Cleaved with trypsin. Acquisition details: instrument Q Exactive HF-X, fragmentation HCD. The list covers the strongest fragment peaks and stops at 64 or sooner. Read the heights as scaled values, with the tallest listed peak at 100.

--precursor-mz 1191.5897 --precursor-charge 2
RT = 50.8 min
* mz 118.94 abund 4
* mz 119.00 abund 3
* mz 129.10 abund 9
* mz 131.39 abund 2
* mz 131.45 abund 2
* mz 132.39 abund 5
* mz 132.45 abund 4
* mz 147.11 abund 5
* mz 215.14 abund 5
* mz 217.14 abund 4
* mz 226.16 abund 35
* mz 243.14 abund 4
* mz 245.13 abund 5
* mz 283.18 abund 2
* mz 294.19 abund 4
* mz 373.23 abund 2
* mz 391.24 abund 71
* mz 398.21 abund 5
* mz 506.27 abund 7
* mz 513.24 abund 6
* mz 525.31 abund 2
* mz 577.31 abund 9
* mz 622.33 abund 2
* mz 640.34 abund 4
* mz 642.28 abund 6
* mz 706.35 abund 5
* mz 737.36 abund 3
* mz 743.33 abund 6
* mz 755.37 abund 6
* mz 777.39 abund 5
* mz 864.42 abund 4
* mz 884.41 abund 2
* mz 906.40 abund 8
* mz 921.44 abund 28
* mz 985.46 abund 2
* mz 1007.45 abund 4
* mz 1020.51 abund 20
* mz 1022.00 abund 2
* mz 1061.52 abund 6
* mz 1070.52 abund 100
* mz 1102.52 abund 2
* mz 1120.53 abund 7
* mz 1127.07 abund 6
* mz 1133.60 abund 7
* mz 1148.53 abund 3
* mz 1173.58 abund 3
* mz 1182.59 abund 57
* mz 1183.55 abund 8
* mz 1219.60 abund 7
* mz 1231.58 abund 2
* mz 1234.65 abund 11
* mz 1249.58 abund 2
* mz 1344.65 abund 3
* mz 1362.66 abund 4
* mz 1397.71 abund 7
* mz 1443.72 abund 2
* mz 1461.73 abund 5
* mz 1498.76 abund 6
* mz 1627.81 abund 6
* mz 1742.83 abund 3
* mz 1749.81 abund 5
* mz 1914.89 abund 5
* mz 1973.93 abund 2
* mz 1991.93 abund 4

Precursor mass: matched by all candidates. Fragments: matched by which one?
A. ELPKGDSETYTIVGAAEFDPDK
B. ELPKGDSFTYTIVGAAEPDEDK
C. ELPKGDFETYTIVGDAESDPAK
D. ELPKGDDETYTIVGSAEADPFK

Candidate D.

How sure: confident, 99%
Peak identities:
147.11 → y1
294.19 → y2
391.24 → y3
506.27 → y4
577.31 → y5
706.35 → y6
777.39 → y7
864.42 → y8
921.44 → y9
1020.51 → y10
1133.60 → y11
1234.65 → y12
1397.71 → y13
1498.76 → y14
1627.81 → y15
1742.83 → y16
1914.89 → y18
1022.00 → y19(2+)
1070.52 → y20(2+)
1127.07 → y21(2+)
243.14 → b2
525.31 → b5
640.34 → b6
755.37 → b7
884.41 → b8
985.46 → b9
1148.53 → b10
1249.58 → b11
1362.66 → b12
1461.73 → b13
1991.93 → b19
129.10 → y1-H2O
373.23 → y3-H2O
1061.52 → y20-H2O(2+)
622.33 → b6-H2O
737.36 → b7-H2O
1344.65 → b12-H2O
1443.72 → b13-H2O
1973.93 → b19-H2O
215.14 → a2
1120.53 → a10
1182.59 → prec-H2O(2+)
217.14 → int. PF-CO
226.16 → int. PK
245.13 → int. PF
283.18 → int. PKG
398.21 → int. PKGD
513.24 → int. PKGDD
642.28 → int. PKGDDE